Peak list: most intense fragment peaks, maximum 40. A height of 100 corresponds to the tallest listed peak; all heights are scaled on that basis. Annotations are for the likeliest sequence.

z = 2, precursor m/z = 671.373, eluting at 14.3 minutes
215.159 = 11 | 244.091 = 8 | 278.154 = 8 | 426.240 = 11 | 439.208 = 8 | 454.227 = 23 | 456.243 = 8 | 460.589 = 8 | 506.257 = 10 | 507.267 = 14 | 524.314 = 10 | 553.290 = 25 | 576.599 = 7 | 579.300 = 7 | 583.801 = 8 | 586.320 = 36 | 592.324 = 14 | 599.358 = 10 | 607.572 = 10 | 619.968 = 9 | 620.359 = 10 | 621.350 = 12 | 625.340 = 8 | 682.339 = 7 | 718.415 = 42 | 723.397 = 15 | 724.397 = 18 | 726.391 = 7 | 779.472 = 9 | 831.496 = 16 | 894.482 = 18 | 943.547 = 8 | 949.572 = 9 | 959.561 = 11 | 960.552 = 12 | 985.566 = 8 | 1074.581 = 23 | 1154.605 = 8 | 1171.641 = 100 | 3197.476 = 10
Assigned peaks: y2 +MK = 278.154; y4 +LD = 506.257; y6 +VI = 718.415; y7 +L = 831.496; y8 +Q = 959.561; y9 +D = 1074.581; y10 +P = 1171.641; y10²⁺ = 586.320; b6 = 723.397; b8 +IL = 949.572; y10-NH3 = 1154.605; internal DQ = 244.091; internal PDQL = 454.227; internal DQLV = 456.243
Candidate: [Carbamidomethyl]-IPDQLVILDMK (0.85)
PTMs: carbamidomethylation on the N-terminus; Chemical formula: C60H104N14O18S; Monoisotopic mass: 1340.7374 Da; Intensity explained: 53%; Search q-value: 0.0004; Organism: Mus musculus; Observed mass: 1340.731 Da

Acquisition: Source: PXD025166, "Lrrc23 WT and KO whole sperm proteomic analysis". This sample is of Mus musculus origin. Sample details: material: sperm; genotype: wild type; extract: urea lysate, trypsin digest. Peptides were generated by digestion with trypsin. Spectra were acquired on timsTOF Pro.